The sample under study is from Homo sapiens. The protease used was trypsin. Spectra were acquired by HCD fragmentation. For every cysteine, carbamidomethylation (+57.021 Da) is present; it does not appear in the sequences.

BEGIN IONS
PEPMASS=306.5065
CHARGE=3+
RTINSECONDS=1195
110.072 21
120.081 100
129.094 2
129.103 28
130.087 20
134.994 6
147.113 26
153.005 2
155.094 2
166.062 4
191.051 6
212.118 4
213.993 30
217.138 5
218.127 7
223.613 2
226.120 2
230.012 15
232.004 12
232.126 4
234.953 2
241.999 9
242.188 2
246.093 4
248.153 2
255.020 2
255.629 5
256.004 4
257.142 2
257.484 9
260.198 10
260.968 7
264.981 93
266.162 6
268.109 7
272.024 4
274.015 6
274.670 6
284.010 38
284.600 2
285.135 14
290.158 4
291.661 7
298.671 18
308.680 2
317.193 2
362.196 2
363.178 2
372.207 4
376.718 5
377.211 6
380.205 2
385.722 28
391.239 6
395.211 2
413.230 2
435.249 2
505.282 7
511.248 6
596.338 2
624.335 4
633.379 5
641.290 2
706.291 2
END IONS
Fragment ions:
| m/z | ion |
|---|---|
| 147.113 | y1 |
| 260.198 | y2 |
| 391.239 | y3 |
| 505.282 | y4 |
| 633.379 | y5 |
| 317.193 | y5++ |
| 385.722 | y6++ |
| 257.484 | y6+++ |
| 285.135 | b2 |
| 413.230 | b3 |
| 129.103 | y1-H2O |
| 130.087 | y1-NH3 |
| 242.188 | y2-H2O |
| 308.680 | y5-NH3++ |
| 377.211 | y6-NH3++ |
| 255.629 | b4-NH3++ |
| 641.290 | b5-NH3 |
| 257.142 | a2 |
| 380.205 | int HKN |
| 511.248 | int HKNM |
| 110.072 | imm H |
| 120.081 | imm F |
Proposed sequence: FHKNMIK, 0.99
From protein: Vacuolar protein sorting-associated protein VTA1 homolog (VTA1, Q9NP79); Residues: 110-116; Observed mass: 916.498 Da; Order not fixed by the main ion series: none